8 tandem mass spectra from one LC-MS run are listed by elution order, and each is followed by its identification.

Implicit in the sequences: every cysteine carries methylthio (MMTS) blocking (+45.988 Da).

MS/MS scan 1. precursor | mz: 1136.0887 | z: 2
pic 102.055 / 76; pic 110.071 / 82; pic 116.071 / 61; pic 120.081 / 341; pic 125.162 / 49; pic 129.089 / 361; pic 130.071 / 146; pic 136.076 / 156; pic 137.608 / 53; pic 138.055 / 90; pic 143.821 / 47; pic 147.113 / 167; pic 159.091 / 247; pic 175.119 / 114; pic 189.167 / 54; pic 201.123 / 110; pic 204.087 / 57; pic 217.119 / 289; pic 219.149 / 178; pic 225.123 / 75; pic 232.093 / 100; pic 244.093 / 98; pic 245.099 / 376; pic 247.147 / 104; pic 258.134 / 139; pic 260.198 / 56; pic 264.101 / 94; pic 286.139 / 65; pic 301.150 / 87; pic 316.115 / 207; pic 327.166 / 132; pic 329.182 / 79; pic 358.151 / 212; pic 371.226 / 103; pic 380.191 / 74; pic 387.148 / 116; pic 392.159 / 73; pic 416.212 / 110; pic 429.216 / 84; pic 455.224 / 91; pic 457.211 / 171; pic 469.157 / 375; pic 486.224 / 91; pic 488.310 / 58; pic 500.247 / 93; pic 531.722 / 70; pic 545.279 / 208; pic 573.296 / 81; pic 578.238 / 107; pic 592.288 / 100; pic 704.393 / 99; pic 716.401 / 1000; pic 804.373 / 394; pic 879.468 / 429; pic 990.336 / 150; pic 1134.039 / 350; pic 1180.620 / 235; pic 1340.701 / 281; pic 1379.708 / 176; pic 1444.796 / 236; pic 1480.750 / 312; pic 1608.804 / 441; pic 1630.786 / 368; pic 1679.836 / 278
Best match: FVSGSLAGATAQTSIYPMEVLK with an M+1 precursor (confidence 0.99)
Molecular formula: C102H164N24O32S
Calculated monoisotopic mass: 2269.1664 Da
Protein match: Solute carrier family 25 member 24 (SLC25A24, A0A8V0Y723)
Taxon: Gallus gallus
Observed mass: 2270.163 Da (M+1 peak)
Fragment annotation:
m/z 102.06: imm(E)
m/z 120.08: imm(F)
m/z 136.08: imm(Y)
m/z 147.11: y1+
m/z 219.15: a2+
m/z 232.09: int(SGS)
m/z 247.15: b2+
m/z 260.20: y2+
m/z 301.15: int(TAQ)
m/z 329.18: int(GSLA)
m/z 457.21: int(PMEV)
m/z 488.31: y4+
m/z 573.30: b6-H2O+
m/z 716.40: y6+
m/z 879.47: y7+
m/z 1180.62: y10+
m/z 1379.71: y12+
m/z 1480.75: y13+
m/z 1608.80: y15+
m/z 1679.84: y16+

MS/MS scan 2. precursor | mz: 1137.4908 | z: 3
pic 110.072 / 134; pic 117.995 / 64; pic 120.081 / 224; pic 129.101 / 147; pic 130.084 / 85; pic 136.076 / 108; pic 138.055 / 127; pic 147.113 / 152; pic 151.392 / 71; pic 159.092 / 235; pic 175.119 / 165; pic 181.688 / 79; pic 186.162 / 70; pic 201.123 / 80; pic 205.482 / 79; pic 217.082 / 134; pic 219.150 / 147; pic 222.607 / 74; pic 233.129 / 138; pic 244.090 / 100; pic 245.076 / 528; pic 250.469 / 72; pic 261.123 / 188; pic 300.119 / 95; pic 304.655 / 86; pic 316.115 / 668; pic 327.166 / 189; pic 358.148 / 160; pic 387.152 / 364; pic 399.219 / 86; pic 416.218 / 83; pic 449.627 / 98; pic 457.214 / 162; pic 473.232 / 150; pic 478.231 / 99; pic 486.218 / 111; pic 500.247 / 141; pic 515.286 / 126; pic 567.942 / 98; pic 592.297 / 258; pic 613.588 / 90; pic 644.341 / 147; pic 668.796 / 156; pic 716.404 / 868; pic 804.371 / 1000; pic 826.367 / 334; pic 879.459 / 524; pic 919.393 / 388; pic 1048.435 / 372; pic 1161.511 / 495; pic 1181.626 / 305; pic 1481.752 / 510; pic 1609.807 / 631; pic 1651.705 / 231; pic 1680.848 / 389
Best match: DEAAVLDYHGHQISDPYCWLEDPDSEQTK with an M+3 precursor (confidence 0.90)
Molecular formula: C147H211N37O53S2
Calculated monoisotopic mass: 3406.4394 Da
Observed mass: 3409.451 Da (M+3 peak)
Fragment annotation:
m/z 110.07: imm(H)
m/z 129.10: y1-H2O+
m/z 130.08: y1-NH3+
m/z 136.08: imm(Y)
m/z 147.11: y1+
m/z 159.09: imm(W)
m/z 201.12: int(IS)
m/z 217.08: a2+
m/z 233.13: int(PY-CO)
m/z 245.08: b2+
m/z 261.12: int(PY)
m/z 300.12: int(SDP)
m/z 316.12: b3+
m/z 358.15: int(YHG)
m/z 387.15: b4+
m/z 399.22: int(AVLD)
m/z 486.22: b5+
m/z 592.30: y5+
m/z 668.80: b12++
m/z 804.37: y7+
m/z 826.37: b15++
m/z 919.39: y8+
m/z 1048.44: y9+
m/z 1161.51: y10+
m/z 1651.71: b15+

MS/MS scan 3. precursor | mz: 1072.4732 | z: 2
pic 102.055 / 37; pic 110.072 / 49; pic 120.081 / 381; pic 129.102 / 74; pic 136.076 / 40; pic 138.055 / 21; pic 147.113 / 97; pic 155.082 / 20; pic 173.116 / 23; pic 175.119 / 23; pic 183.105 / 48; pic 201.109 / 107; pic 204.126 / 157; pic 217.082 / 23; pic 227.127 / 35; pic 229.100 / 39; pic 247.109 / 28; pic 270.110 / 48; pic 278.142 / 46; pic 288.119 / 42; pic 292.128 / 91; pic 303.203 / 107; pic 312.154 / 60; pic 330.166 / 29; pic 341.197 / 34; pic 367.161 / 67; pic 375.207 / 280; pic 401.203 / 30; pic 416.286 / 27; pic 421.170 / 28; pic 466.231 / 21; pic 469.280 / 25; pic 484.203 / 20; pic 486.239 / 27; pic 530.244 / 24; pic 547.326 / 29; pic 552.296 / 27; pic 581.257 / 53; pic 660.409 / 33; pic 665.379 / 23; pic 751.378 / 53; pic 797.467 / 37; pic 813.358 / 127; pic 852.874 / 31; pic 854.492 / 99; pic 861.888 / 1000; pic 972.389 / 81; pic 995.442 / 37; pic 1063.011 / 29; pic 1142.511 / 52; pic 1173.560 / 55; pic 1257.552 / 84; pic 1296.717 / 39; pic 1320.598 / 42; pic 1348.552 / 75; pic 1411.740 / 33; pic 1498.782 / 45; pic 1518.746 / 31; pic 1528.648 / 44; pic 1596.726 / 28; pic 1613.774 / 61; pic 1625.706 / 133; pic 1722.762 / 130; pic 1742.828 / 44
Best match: SGFEPPGDVDFEDFTQPMK with an M+1 precursor (confidence 0.99)
Molecular formula: C96H135N21O33S
Calculated monoisotopic mass: 2141.9252 Da
Protein match: Formin binding protein 1 (FNBP1, A0A8V1A961)
Taxon: Gallus gallus
Observed mass: 2142.932 Da (M+1 peak)
Fragment annotation:
m/z 102.06: imm(E)
m/z 120.08: imm(F)
m/z 129.10: y1-H2O+
m/z 147.11: y1+
m/z 155.08: int(PG)
m/z 229.10: int(PM)
m/z 270.11: int(PGD)
m/z 292.13: b3+
m/z 367.16: int(PPGD)
m/z 375.21: y3+
m/z 421.17: b4+
m/z 466.23: int(PPGDV)
m/z 484.20: int(PGDVD)
m/z 486.24: y4-NH3+
m/z 581.26: int(PPGDVD)
m/z 751.38: y6+
m/z 813.36: y14++
m/z 852.87: y15-H2O++
m/z 861.89: y15++
m/z 995.44: y8+
m/z 1142.51: y9+
m/z 1257.55: y10+
m/z 1528.65: y13+
m/z 1625.71: y14+
m/z 1722.76: y15+

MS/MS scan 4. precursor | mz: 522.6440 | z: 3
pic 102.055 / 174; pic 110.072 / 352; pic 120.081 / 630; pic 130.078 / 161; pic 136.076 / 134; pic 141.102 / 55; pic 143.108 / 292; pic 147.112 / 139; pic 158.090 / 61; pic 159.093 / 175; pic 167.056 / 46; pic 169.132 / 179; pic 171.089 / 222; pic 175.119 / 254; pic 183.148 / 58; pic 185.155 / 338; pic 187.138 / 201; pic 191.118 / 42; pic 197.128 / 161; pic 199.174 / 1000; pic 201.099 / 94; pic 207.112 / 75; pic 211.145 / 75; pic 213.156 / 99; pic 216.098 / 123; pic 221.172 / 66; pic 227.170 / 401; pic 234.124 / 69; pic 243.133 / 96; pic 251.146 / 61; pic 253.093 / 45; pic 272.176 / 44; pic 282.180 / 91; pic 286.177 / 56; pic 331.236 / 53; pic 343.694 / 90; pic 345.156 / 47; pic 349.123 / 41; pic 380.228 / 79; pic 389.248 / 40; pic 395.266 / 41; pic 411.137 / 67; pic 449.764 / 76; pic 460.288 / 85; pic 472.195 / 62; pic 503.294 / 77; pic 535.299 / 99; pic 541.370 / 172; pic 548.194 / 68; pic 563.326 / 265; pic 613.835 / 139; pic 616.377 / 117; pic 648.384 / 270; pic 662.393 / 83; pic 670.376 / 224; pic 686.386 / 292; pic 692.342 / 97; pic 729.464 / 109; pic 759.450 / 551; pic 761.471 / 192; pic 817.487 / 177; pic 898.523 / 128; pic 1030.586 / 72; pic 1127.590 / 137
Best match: LLLVNDHLLNFVR (confidence 0.99)
Molecular formula: C73H120N20O18
Calculated monoisotopic mass: 1564.9089 Da
Precursor error: +0.8 ppm
Protein match: Sister chromatid cohesion protein PDS5 homolog B (PDS5B, Q5F3U9)
Taxon: Gallus gallus
Observed mass: 1564.910 Da
Fragment annotation:
m/z 110.07: imm(H)
m/z 120.08: imm(F)
m/z 158.09: y1-NH3+
m/z 175.12: y1+
m/z 449.76: y7++
m/z 535.30: y4+
m/z 613.84: y10++
m/z 648.38: y5+
m/z 670.38: y11++
m/z 761.47: y6+
m/z 898.52: y7+
m/z 1127.59: y9+

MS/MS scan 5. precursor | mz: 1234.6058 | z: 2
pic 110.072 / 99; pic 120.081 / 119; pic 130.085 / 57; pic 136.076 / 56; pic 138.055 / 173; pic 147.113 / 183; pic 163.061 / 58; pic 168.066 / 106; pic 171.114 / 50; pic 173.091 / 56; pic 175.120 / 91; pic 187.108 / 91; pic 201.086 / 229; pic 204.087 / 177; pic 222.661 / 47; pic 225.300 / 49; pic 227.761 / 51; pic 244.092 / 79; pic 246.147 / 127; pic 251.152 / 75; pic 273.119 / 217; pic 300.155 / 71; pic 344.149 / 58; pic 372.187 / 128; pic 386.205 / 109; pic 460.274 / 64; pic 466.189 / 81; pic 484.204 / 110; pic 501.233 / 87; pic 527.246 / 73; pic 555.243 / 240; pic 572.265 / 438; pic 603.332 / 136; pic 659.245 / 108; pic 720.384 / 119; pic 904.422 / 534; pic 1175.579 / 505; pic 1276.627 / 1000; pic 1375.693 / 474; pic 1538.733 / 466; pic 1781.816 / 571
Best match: AEVSNAIDQYVTGTIGEDEDLVK with an M+2 precursor (confidence 0.99)
Molecular formula: C105H168N26O42
Calculated monoisotopic mass: 2465.1809 Da
Observed mass: 2467.197 Da (M+2 peak)
Fragment annotation:
m/z 130.09: y1-NH3+
m/z 136.08: imm(Y)
m/z 147.11: y1+
m/z 171.11: int(IG)
m/z 173.09: a2+
m/z 187.11: int(VS)
m/z 201.09: b2+
m/z 244.09: int(DQ)
m/z 273.12: int(SNA)
m/z 300.16: b3+
m/z 372.19: int(VSNA)
m/z 386.21: int(SNAI)
m/z 484.20: b5-NH3+
m/z 501.23: b5+
m/z 555.24: b6-NH3+
m/z 572.27: b6+
m/z 603.33: y5+
m/z 904.42: y8+
m/z 1175.58: y11+
m/z 1276.63: y12+
m/z 1375.69: y13+
m/z 1538.73: y14+
m/z 1781.82: y16+

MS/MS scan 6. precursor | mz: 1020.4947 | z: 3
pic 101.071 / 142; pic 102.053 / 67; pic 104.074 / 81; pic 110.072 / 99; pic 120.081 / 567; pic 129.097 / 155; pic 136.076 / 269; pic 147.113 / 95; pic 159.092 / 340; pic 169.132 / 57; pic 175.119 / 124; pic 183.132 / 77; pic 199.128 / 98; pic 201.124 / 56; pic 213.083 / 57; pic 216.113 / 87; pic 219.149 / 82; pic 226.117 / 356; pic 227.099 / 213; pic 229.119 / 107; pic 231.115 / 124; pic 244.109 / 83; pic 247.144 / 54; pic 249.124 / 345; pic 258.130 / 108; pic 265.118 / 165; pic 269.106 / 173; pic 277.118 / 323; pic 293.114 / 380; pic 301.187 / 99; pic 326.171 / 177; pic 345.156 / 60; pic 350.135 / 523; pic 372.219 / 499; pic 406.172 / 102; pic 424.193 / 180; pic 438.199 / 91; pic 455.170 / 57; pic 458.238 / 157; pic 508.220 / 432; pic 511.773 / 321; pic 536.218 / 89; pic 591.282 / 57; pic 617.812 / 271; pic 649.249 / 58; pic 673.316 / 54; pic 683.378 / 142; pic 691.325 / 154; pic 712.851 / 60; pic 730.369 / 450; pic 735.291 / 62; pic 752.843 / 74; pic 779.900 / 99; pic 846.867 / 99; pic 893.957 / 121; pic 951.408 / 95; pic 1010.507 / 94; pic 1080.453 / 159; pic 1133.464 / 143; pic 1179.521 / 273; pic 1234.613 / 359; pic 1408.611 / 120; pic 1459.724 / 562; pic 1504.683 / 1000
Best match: EFFVDDFEEIVEVPQPDPNQPKPEGR with an M+2 precursor (confidence 0.90)
Molecular formula: C138H201N33O46
Calculated monoisotopic mass: 3056.4403 Da
Protein match: Disco interacting B (DIP2B, A0A3Q2U035)
Taxon: Gallus gallus
Observed mass: 3058.462 Da (M+2 peak)
Fragment annotation:
m/z 101.07: imm(Q)
m/z 102.05: a1+
m/z 120.08: imm(F)
m/z 175.12: y1+
m/z 249.12: a2+
m/z 277.12: b2+
m/z 326.17: int(EVP)
m/z 406.17: b3-H2O+
m/z 424.19: b3+
m/z 438.20: int(PQPD)
m/z 458.24: y4+
m/z 511.77: y9++
m/z 617.81: y11++
m/z 683.38: y6+
m/z 730.37: y13++
m/z 735.29: b6-H2O+
m/z 779.90: y14++
m/z 893.96: y16++
m/z 1234.61: y11+
m/z 1459.72: y13+

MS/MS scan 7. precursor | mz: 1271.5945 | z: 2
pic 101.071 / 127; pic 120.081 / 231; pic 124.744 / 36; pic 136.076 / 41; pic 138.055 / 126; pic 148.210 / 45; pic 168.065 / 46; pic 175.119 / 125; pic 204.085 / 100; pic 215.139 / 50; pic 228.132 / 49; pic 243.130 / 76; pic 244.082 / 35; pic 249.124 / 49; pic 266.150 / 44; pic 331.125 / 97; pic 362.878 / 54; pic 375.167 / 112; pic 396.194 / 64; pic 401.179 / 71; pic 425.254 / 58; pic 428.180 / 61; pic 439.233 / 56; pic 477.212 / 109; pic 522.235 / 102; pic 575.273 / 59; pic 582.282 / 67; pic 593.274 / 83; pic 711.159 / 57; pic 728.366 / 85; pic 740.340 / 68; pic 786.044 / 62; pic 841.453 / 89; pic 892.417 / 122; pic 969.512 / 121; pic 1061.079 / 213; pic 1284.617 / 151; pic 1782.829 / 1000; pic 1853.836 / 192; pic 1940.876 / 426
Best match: GSFTFFAPSNEAWEQLSSEIHR with an M+2 precursor (confidence 0.90)
Molecular formula: C115H162N30O36
Calculated monoisotopic mass: 2539.1768 Da
Observed mass: 2541.174 Da (M+2 peak)
Fragment annotation:
m/z 101.07: imm(Q)
m/z 120.08: imm(F)
m/z 175.12: y1+
m/z 249.12: int(FT)
m/z 331.13: int(SNE)
m/z 375.17: b4-H2O+
m/z 425.25: y3+
m/z 522.24: b5-H2O+
m/z 728.37: y6+
m/z 740.34: b7-H2O+
m/z 841.45: y7+
m/z 969.51: y8+
m/z 1284.62: y10+
m/z 1782.83: y15+

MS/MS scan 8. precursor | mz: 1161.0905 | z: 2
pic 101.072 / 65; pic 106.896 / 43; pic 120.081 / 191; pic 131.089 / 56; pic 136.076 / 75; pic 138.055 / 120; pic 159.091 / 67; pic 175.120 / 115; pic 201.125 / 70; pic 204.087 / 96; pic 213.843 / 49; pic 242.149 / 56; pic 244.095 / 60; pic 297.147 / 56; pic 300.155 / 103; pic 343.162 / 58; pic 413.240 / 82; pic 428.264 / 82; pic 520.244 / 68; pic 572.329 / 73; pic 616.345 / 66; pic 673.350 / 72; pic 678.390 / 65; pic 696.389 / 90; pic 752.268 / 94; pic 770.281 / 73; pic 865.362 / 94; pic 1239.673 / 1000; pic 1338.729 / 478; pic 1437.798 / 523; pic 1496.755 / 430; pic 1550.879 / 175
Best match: CDFTGSLIVVPDVAQLSTPGVR with an M+1 precursor (confidence 0.90)
Molecular formula: C101H166N26O32S2
Calculated monoisotopic mass: 2319.1603 Da
Observed mass: 2320.166 Da (M+1 peak)
Fragment annotation:
m/z 101.07: imm(Q)
m/z 120.08: imm(F)
m/z 175.12: y1+
m/z 201.13: int(SL)
m/z 242.15: int(QL)
m/z 343.16: int(STPG)
m/z 428.26: y4+
m/z 616.35: y6+
m/z 752.27: b7-H2O+
m/z 770.28: b7+
m/z 865.36: b8-H2O+
m/z 1239.67: y12+
m/z 1338.73: y13+
m/z 1437.80: y14+
m/z 1550.88: y15+

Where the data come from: Biological source: Gallus gallus. Sample conditions: strain: specific-pathogen-free White Leghorn; material: spleen; time: 4 days post-infection. Enzymatic digestion was performed using trypsin. Source instrument: Q Exactive.